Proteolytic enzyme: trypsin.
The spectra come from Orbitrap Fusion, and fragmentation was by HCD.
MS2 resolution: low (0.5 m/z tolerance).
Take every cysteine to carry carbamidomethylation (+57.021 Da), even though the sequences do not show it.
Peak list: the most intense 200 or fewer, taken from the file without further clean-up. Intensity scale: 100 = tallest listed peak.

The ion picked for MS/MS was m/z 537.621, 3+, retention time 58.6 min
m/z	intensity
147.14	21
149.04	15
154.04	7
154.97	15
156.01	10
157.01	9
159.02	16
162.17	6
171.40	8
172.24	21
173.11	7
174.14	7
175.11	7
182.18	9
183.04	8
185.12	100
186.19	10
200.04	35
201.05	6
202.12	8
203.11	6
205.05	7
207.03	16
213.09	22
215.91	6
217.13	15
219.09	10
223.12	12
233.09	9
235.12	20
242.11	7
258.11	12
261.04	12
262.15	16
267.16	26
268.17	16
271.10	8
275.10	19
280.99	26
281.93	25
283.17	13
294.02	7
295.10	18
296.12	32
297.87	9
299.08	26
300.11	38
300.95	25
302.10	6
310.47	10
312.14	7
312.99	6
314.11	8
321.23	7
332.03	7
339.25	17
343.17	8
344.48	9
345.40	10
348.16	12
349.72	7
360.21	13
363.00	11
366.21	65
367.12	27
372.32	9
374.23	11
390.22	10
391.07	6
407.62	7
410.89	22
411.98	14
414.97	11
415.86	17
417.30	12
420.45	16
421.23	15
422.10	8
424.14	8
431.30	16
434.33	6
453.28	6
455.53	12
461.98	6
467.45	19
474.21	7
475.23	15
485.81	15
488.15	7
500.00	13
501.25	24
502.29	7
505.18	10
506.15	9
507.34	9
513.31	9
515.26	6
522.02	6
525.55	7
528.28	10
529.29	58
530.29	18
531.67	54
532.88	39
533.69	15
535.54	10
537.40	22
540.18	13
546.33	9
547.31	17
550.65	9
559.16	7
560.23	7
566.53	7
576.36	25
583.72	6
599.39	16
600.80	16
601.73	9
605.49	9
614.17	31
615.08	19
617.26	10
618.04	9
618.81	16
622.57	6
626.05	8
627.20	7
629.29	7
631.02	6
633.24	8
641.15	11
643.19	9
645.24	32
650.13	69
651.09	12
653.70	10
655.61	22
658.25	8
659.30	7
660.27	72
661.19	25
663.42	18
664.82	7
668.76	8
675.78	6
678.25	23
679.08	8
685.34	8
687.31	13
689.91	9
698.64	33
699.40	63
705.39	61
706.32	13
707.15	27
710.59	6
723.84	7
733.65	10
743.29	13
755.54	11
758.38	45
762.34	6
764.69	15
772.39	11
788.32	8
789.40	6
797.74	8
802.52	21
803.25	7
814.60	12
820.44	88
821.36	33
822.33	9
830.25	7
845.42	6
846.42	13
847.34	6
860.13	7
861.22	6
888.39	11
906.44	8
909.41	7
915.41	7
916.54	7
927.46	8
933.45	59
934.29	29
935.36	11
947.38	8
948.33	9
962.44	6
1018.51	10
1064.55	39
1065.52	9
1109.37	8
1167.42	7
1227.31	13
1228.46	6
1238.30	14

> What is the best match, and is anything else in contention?
QALAYMLDETTVKK, 99%

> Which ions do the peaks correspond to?
* 147.14 = y1 +K
* 275.10 = y2 +K
* 374.23 = y3 +V
* 475.23 = y4 +T
* 576.36 = y5 +T
* 705.39 = y6 +E
* 820.44 = y7 +D
* 410.89 = y7^2
* 933.45 = y8 +L
* 467.45 = y8^2
* 1064.55 = y9 +M
* 614.17 = y10^2 +Y
* 650.13 = y11^2 +A
* 200.04 = b2 +QA
* 547.31 = b5 +LAY
* 678.25 = b6 +M
* 906.44 = b8 +LD
* 668.76 = b12^2
* 296.12 = b3-17
* 366.21 = b4-18
* 529.29 = b5-18
* 660.27 = b6-18 or b12-18^2
* 531.67 = p-18^3
* 679.08 = b6+i
* 821.36 = y7+i
* 934.29 = y8+i
* 1065.52 = y9+i

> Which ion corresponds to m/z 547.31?
Ion: b5. m/z: 547.31. Corresponds to the first 5 residues (QALAY), charge 1+.

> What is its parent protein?
Large ribosomal subunit protein bL17 (rplQ, D6GQ44), residues 62 to 75.

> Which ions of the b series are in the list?
b2, b5, b6, b8 and b12.

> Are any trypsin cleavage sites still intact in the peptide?
Yes; the enzyme missed 1, after K13.